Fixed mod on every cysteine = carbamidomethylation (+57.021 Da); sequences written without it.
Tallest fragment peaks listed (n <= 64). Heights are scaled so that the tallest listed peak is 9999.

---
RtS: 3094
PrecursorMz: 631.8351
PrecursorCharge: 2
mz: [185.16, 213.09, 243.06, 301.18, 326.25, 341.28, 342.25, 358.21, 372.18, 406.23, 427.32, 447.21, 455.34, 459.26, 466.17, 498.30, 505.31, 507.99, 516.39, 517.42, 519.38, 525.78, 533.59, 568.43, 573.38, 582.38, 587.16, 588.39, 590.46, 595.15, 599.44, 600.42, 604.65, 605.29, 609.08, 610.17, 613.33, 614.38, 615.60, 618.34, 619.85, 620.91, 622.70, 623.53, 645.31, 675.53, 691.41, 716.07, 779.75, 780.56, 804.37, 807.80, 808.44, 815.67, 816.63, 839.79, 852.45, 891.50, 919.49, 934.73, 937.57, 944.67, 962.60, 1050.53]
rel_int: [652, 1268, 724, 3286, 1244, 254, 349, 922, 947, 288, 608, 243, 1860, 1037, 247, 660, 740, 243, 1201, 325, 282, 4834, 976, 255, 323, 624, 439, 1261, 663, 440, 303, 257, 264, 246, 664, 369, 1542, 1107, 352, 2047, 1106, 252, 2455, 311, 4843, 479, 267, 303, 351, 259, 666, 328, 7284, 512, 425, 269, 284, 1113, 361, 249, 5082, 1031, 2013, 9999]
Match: no confident match

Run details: Species of origin: Staphylococcus aureus subsp. aureus str. Newman. The sample: strain: Newman; material: cells; medium: chemically defined medium without methionine; treatment: methionine addition after methionine deprivation; dose: 10 mM methionine; time: 60 min after methionine addition; method: Orbitrap Elite, label-free. The digest was prepared with trypsin. Peptide fragmentation: CID. Low-resolution MS/MS; allow 0.5 m/z on fragment masses.